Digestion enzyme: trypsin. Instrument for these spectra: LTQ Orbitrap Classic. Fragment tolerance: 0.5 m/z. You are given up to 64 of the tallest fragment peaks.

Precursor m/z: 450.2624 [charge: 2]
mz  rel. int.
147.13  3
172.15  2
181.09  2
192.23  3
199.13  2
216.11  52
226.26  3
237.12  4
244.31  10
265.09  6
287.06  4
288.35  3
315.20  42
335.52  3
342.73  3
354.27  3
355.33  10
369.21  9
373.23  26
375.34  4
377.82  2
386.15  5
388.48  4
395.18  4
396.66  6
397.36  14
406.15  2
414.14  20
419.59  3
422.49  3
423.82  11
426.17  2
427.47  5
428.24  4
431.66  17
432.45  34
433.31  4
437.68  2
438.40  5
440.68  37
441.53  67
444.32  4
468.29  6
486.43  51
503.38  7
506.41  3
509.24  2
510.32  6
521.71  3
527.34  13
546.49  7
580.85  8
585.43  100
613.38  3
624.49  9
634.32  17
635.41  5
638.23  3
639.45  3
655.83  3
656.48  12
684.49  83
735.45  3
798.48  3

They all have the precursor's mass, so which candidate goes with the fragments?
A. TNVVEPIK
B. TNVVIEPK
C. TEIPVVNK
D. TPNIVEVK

TNVVIEPK, labeled B. Matched b and y ion counts: 9 for A, 13 for B, 5 for C and 5 for D.

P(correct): 0.99
Fragment annotation:
  147.13 y(1) +K
  244.31 y(2) +P
  373.23 y(3) +E
  486.43 y(4) +I
  585.43 y(5) +V
  684.49 y(6) +V
  798.48 y(7) +N
  216.11 b(2) +TN
  315.20 b(3) +V
  414.14 b(4) +V
  527.34 b(5) +I
  656.48 b(6) +E
  226.26 y(2)-H2O
  355.33 y(3)-H2O
  468.29 y(4)-H2O
  199.13 b(2)-NH3
  510.32 b(5)-NH3
  735.45 b(7)-H2O
  441.53 prec-H2O++